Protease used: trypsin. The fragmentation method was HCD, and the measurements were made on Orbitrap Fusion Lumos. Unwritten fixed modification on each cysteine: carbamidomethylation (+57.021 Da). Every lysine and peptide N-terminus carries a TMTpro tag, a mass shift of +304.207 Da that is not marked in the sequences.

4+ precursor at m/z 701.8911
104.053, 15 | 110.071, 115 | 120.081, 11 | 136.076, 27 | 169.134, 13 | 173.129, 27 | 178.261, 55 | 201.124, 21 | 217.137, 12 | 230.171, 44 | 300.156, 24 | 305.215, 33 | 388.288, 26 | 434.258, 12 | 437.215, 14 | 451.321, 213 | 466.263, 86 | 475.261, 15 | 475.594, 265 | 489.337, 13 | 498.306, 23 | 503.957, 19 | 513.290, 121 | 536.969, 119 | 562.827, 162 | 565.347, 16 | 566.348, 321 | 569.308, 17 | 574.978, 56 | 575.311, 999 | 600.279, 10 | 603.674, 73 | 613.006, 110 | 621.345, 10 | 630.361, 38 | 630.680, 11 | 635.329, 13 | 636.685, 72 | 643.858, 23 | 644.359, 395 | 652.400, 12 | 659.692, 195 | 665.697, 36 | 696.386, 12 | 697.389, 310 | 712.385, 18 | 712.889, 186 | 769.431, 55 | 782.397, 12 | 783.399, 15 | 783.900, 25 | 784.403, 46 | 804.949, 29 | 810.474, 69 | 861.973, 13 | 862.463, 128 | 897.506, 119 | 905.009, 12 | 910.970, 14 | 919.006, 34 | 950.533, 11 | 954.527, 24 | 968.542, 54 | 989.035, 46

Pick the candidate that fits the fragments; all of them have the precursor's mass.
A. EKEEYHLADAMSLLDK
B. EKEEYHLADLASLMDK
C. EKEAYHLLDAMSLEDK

Candidate B, EKEEYHLADLASLMDK. Ion types: b and y; matched: 14 for A, 23 for B and 4 for C.

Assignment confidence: very strong
Assigned peaks:
mz,ion
104.053,Imm-M
110.071,Imm-H
136.076,Imm-Y
173.129,SL-CO internal
201.124,SL internal
300.156,LAD internal
305.215,cleaved tag
434.258,b1
437.215,HLAD internal
451.321,y1
475.594,b6+++
498.306,b3++
513.290,b7+++
536.969,b8+++
562.827,b4++
566.348,y2
575.311,b9+++
613.006,b10+++
636.685,b11+++
644.359,b5++
665.697,b12+++
697.389,y3
712.889,b6++
769.431,b7++
804.949,b8++
810.474,y4
862.463,b9++
897.506,y5
919.006,b10++
950.533,y6-H2O
954.527,b11++
968.542,y6
989.035,b12-H2O++